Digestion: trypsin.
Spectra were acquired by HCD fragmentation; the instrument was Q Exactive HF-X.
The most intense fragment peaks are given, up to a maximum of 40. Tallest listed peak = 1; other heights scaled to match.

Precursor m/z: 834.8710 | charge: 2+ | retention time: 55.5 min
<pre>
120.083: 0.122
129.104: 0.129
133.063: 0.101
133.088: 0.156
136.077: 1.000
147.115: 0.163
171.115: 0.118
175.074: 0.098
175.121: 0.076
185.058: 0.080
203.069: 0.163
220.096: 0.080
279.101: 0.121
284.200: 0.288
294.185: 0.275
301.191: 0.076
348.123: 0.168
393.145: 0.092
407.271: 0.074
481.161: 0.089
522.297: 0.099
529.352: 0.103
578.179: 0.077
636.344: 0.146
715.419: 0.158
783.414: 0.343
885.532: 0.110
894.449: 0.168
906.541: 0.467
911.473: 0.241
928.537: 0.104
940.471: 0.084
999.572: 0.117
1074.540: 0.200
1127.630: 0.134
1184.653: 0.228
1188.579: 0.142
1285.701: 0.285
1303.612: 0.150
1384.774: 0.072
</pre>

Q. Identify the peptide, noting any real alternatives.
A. DSYDNYQFNDIFK
Confidence: high
Alternatives: none

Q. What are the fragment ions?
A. 136.077 is imm Y; 783.414 is y6; 294.185 is y2; 911.473 is y7; 1074.540 is y8; 894.449 is y7-NH3; 348.123 is b3-H2O; 203.069 is b2; 147.115 is y1; 1303.612 is y10; 636.344 is y5; 1188.579 is y9; 129.104 is y1-H2O; 120.083 is imm F; 279.101 is YD internal; 522.297 is y4; 175.074 is a2; 393.145 is YDN internal; 481.161 is b4; 185.058 is b2-H2O; 578.179 is b5-NH3; 407.271 is y3